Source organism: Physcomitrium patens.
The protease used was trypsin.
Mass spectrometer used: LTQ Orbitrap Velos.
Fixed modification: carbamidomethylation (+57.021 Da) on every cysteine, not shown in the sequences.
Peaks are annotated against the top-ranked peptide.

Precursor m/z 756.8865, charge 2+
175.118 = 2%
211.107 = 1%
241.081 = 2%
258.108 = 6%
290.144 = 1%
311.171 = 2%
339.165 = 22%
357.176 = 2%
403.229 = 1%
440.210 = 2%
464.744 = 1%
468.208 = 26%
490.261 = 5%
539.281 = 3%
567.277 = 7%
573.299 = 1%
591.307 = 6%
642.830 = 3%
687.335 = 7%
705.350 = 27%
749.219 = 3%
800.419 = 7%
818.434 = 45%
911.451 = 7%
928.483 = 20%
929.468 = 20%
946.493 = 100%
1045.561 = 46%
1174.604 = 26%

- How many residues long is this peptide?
  The peptide is 13 residues long.

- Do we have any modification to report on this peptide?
  Modified: yes (cyclisation to pyroglutamate on the N-terminus).

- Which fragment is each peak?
  y1 = 175.118, y2 = 290.144, y3 = 403.229, y4 = 490.261, y5 = 591.307, y6 = 705.350, y7 = 818.434, y8 = 946.493, y9 = 1045.561, y10 = 1174.604, b2 = 211.107, b3 = 339.165, b4 = 468.208, b5 = 567.277, y5-H2O = 573.299, y6-H2O = 687.335, y7-H2O = 800.419, y8-H2O = 928.483, y8-NH3 = 929.468, y8-H2O++ = 464.744, y11-H2O++ = 642.830, a3 = 311.171, a4 = 440.210, a5 = 539.281, int. QE = 258.108, int. VQE = 357.176

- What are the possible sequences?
  [-17.0265]-QVQEVQLNTSLDR
Confidence in the match: near certain

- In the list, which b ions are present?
  b2, b3, b4 and b5.

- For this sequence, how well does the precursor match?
  Expected m/z 756.8863; deviation +0.3 ppm.

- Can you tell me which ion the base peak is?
  At m/z 946.493 the ion is y8, which denotes the last 8 residues (QLNTSLDR), charge 1+.